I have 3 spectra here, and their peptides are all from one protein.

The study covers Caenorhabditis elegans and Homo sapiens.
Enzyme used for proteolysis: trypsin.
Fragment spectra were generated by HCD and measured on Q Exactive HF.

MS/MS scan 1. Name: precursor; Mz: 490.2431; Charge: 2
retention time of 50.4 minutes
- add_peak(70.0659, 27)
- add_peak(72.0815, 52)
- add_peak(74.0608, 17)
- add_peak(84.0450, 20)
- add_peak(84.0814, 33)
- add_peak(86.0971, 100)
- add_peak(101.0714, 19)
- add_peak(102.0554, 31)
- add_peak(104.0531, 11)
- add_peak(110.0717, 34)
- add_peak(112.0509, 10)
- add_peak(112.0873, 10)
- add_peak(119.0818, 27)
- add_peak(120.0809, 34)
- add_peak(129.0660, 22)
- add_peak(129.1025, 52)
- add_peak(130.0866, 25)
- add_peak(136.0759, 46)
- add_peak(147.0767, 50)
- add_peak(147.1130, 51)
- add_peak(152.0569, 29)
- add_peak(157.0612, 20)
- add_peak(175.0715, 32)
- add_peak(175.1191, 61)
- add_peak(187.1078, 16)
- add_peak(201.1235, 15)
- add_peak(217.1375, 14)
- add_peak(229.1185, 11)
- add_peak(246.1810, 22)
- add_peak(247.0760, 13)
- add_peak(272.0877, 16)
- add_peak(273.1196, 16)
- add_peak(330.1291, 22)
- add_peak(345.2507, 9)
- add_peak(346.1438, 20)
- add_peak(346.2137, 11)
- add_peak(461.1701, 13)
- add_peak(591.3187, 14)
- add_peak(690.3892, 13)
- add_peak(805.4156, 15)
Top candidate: SSDVDMVVK [secure]
Fragment annotation: y1 147.1130 | y2 246.1810 | y3 345.2507 | y5 591.3187 | y6 690.3892 | y7 805.4156 | b2 175.0715 | y1-H2O 129.1025 | y1-NH3 130.0866 | b2-H2O 157.0612 | b3-H2O 272.0877 | a2 147.0767 | internal DVD 330.1291 | internal VDM 346.1438 | internal DVDM 461.1701 | immonium V 72.0815 | immonium K-NH3 84.0814 | immonium M 104.0531

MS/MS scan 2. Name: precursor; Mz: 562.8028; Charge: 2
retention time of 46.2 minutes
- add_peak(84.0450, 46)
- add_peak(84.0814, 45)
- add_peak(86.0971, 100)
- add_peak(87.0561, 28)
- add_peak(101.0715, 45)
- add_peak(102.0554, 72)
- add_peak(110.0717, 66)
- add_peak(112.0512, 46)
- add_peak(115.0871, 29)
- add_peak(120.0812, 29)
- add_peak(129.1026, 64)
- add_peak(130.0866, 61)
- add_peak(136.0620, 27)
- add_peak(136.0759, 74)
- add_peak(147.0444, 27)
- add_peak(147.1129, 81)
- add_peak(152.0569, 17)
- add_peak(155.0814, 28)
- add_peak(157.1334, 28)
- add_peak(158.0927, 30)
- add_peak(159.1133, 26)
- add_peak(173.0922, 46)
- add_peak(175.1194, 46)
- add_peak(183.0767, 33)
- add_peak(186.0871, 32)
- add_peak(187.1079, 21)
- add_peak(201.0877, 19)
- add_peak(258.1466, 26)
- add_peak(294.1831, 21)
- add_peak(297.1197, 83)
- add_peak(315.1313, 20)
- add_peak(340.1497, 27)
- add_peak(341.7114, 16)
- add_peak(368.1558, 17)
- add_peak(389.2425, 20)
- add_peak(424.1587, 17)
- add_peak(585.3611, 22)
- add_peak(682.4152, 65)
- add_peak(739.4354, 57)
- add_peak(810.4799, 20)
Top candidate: EANAGPPVIEK [secure]
Fragment annotation: y1 147.1129 | y3 389.2425 | y5 585.3611 | y6 682.4152 | y6++ 341.7114 | y7 739.4354 | y8 810.4799 | b2 201.0877 | b3 315.1313 | y1-H2O 129.1026 | y1-NH3 130.0866 | y2-H2O 258.1466 | b2-H2O 183.0767 | b3-H2O 297.1197 | b4-H2O 368.1558 | a1 102.0554 | a2 173.0922 | internal GP 155.0814 | internal AN-CO 158.0927 | internal AN 186.0871 | internal PPV 294.1831 | immonium E-H2O 84.0450 | immonium K-NH3 84.0814 | immonium L/I 86.0971 | immonium N 87.0561

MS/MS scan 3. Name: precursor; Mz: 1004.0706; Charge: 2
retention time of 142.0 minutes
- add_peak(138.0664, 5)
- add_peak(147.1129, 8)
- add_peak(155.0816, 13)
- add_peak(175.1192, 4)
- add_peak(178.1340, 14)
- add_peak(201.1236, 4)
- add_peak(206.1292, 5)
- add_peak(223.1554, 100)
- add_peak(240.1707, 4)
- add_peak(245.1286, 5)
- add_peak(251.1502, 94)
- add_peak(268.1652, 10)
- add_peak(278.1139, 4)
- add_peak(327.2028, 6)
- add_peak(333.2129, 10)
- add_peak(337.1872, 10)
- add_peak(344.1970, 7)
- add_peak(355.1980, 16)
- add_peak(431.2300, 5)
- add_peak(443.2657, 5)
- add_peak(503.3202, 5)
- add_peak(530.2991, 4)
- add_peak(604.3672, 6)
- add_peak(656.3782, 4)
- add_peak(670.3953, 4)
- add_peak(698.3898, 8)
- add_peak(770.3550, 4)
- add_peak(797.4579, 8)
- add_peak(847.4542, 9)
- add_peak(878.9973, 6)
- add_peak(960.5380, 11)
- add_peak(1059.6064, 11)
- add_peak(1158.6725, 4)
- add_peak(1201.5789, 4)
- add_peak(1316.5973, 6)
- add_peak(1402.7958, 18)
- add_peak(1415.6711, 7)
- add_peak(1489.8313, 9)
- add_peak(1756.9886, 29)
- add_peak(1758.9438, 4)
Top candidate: HLPGISPFVVLNETGISVK [secure]
Fragment annotation: y1 147.1129 | y3 333.2129 | y5 503.3202 | y6 604.3672 | y8 847.4542 | y9 960.5380 | y10 1059.6064 | y11 1158.6725 | y13 1402.7958 | y14 1489.8313 | y17 1756.9886 | y17++ 878.9973 | b2 251.1502 | a2 223.1554 | internal PG 155.0816 | internal IS 201.1236 | internal PF 245.1286 | internal LPG 268.1652 | internal VLN 327.2028 | internal PFV 344.1970 | internal PGIS 355.1980 | internal SPFV 431.2300 | internal PFVV 443.2657 | internal PFVVLN 670.3953

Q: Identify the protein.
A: Vacuolar protein sorting-associated protein 13 (vps-13a, Q94010, Caenorhabditis elegans).